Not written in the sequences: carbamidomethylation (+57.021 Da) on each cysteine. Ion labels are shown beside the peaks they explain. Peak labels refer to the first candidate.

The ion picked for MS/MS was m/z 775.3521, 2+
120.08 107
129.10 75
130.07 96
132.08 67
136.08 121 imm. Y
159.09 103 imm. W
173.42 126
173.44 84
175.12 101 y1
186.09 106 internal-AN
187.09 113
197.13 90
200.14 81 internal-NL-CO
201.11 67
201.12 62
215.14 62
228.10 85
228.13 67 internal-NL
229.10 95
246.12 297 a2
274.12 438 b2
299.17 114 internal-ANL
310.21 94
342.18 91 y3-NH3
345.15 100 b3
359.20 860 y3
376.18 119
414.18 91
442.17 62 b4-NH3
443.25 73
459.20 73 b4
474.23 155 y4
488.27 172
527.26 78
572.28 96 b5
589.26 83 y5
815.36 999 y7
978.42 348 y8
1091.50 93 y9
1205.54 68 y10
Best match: SWANLYPEDDPSR
Confidence in the match: confident
Modifications: none; Molecular formula: C68H96N18O24; Error: +3.3 ppm; Backbone bonds with an ion: 9 of 12; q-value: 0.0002; Measured neutral mass: 1548.690 Da

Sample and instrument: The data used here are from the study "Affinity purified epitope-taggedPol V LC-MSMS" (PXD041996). Source organism: Arabidopsis thaliana. The sample: strain: T87 cell line; material: cultured cells; genotype: stably expressing 3xFLAG-10xHis-NRPE1 and GFP; extract: anti-FLAG affinity purified Pol V complex; medium: JPL3 medium. Enzymatic digestion was performed using trypsin. The instrument was Q Exactive, and the fragmentation method was HCD.